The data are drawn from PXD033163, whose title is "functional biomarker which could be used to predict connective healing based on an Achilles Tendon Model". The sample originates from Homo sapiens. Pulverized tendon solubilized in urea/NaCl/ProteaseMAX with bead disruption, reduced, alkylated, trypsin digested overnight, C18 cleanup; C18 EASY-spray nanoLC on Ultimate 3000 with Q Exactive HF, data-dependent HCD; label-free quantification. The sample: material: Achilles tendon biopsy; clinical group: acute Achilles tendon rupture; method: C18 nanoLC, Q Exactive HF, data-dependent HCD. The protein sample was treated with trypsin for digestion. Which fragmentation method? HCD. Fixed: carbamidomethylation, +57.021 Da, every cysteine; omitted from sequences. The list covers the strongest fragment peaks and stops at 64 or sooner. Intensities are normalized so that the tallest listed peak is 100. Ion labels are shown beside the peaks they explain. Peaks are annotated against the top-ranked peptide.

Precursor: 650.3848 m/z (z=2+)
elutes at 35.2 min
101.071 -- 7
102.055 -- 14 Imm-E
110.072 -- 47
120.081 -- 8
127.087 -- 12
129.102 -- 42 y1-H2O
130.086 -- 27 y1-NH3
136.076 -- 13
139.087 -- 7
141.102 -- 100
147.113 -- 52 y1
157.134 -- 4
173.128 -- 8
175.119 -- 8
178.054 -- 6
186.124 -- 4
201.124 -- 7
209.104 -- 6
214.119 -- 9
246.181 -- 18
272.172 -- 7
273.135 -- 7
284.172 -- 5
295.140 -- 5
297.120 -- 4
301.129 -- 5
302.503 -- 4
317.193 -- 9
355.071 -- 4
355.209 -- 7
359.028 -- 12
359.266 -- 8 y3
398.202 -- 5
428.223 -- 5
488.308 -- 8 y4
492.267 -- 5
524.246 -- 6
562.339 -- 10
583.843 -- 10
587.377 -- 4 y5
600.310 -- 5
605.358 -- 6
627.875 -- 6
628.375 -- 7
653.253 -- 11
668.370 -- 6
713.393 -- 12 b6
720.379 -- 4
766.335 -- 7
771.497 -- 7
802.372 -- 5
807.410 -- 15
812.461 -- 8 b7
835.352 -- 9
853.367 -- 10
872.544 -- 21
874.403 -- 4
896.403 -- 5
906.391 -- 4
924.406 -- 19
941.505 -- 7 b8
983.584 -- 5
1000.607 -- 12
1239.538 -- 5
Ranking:
- KIREGQ[+0.9840]VEVLK (likely)
Observed mass: 1298.755 Da